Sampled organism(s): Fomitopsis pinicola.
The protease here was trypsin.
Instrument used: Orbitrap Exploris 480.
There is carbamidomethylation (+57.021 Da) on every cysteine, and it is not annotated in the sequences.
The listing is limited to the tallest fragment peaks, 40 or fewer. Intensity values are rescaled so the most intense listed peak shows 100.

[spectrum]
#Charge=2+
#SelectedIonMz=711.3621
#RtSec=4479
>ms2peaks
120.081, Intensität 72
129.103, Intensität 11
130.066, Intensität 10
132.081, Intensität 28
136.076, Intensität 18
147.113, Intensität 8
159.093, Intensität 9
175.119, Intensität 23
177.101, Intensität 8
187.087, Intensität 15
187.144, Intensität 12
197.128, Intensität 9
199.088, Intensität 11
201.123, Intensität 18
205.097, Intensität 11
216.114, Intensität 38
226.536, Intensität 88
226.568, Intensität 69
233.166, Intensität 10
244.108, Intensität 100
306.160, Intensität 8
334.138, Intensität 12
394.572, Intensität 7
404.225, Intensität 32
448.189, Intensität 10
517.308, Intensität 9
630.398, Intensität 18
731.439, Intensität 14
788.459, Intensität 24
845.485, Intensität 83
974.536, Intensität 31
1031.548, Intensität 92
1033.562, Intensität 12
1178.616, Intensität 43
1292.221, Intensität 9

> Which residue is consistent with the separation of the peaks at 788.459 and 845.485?
Here the gap is 57.026, a match for glycine (G) with its residue mass of 57.021.

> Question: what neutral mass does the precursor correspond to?
1420.710 Da [(m/z − 1.00728) × 2].

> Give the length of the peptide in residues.
14 residues.

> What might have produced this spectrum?
* GWFGEGGTLIGTAR: 99%

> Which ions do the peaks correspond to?
120.081 = imm. F; 159.093 = imm. W; 175.119 = y1; 177.101 = int. FG-CO; 205.097 = int. FG; 216.114 = a2; 244.108 = b2; 334.138 = int. FGE; 404.225 = y4; 517.308 = y5; 630.398 = y6; 731.439 = y7; 788.459 = y8; 845.485 = y9; 974.536 = y10; 1031.548 = y11; 1178.616 = y12

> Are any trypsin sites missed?
None present.